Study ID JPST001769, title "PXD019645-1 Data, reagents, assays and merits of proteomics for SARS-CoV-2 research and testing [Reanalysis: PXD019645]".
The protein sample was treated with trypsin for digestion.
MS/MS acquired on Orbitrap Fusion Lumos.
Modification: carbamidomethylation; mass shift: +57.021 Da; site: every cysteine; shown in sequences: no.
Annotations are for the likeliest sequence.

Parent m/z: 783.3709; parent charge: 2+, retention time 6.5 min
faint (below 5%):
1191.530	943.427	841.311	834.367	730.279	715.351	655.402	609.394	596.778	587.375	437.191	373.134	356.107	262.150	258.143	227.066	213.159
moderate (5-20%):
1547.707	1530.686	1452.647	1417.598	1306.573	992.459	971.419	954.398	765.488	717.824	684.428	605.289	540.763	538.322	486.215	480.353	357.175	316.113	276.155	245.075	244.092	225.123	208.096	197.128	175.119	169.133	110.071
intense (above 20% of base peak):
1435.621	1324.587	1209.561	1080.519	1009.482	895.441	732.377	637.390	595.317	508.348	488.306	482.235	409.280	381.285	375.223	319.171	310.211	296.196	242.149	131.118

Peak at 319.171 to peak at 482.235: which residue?
The difference is 163.064, which corresponds to tyrosine (Y), residue mass 163.063.

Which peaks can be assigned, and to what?
175.12  y1
262.15  y2
319.17  y3
482.24  y4
595.32  y5
732.38  y6
895.44  y7
1009.48  y8
1080.52  y9
540.76  y9++
1209.56  y10
605.29  y10++
1324.59  y11
1452.65  y12
242.15  b2
357.18  b3
486.22  b4
834.37  b7
971.42  b8
715.35  y6-NH3
992.46  y8-NH3
1306.57  y11-H2O
1435.62  y12-NH3
717.82  y12-H2O++
225.12  b2-NH3
954.40  b8-NH3
943.43  a8
227.07  int(DE-H2O)
244.09  int(QD)
245.08  int(DE)
316.11  int(DEA)
373.13  int(QDE)
110.07  imm(H)

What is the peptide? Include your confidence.
1. LQDEANYHLYGSR: 0.99

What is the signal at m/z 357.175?
It is b3 at m/z 357.175: the first 3 residues (LQD), charge 1+.

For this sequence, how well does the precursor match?
The expected m/z is 783.3708, making the error +0.1 ppm.

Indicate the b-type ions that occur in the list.
b2, b3, b4, b7 and b8.

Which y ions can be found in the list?
y1, y2, y3, y4, y5, y6, y7, y8, y9, y10, y11 and y12.